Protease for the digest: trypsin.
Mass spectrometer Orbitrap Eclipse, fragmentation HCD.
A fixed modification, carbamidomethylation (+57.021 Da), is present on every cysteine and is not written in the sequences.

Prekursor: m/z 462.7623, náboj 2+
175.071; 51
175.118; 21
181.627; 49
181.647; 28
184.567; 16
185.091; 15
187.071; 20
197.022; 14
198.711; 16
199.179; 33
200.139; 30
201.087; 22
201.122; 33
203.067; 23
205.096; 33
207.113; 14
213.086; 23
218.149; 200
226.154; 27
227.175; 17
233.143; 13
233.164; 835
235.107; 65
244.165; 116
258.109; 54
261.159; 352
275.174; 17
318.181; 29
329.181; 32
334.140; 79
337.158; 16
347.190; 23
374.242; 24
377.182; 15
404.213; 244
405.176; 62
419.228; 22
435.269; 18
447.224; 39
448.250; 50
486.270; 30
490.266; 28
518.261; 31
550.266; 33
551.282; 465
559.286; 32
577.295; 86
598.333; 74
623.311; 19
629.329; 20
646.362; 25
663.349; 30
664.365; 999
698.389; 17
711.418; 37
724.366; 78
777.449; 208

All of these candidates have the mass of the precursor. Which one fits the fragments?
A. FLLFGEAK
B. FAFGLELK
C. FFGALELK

A, i.e. FLLFGEAK. b and y ions matched: 8 for A, 1 for B and 1 for C.

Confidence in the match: almost certain, 99%
Fragment ions: 187.071 is int(GE), 199.179 is int(LL-CO), 200.139 is y2-H2O+, 201.087 is int(EA), 201.122 is y2-NH3+, 205.096 is int(FG), 218.149 is y2+, 227.175 is int(LL), 233.164 is a2+, 258.109 is int(GEA), 261.159 is b2+, 318.181 is int(LFG), 329.181 is y3-H2O+, 334.140 is int(FGE), 347.190 is y3+, 374.242 is b3+, 404.213 is y4+, 405.176 is int(FGEA), 447.224 is int(LFGE), 551.282 is y5+, 664.365 is y6+, 777.449 is y7+